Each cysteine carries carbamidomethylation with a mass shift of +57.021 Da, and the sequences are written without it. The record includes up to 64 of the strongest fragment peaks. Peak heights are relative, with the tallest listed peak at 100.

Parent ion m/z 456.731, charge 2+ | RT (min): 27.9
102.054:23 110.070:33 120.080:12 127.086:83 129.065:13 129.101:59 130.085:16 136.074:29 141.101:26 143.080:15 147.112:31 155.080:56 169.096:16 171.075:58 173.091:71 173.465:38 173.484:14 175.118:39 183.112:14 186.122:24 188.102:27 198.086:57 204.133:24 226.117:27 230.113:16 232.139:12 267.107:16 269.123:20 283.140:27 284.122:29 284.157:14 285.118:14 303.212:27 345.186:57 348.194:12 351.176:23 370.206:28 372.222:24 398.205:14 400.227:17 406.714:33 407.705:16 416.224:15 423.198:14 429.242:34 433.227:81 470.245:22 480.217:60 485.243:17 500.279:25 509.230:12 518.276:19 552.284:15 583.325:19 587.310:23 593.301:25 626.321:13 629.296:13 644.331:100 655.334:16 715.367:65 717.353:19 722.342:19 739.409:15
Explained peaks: 147.112 = y1 +K, 204.133 = y2 +G, 372.222 = y4 +PA, 429.242 = y5 +G, 500.279 = y6 +A, 587.310 = y7 +S, 644.331 = y8 +G, 715.367 = y9 +A, 406.714 = y10++ +P, 198.086 = b2 +[+43.0058]-GP, 269.123 = b3 +A, 129.101 = y1-H2O, 130.085 = y1-NH3, 186.122 = y2-H2O, 626.321 = y8-H2O, 398.205 = y10-NH3++, 226.117 = internal-PAG, 283.140 = internal-GPAG
Peptide: [+43.0058]-GPAGSAGPAGK - 85%
Modifications: carbamylation on the N-terminus | Intensity explained: 33% | Bond coverage: 9 of 10 | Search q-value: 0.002

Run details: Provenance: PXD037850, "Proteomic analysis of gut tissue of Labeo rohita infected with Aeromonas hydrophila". Taxonomy: Labeo rohita. Sample conditions: material: intestine tissue; treatment: vehicle (PBS injection); time: 48 hours post infection. The peptides result from digestion with trypsin. Setup: Orbitrap Fusion, HCD.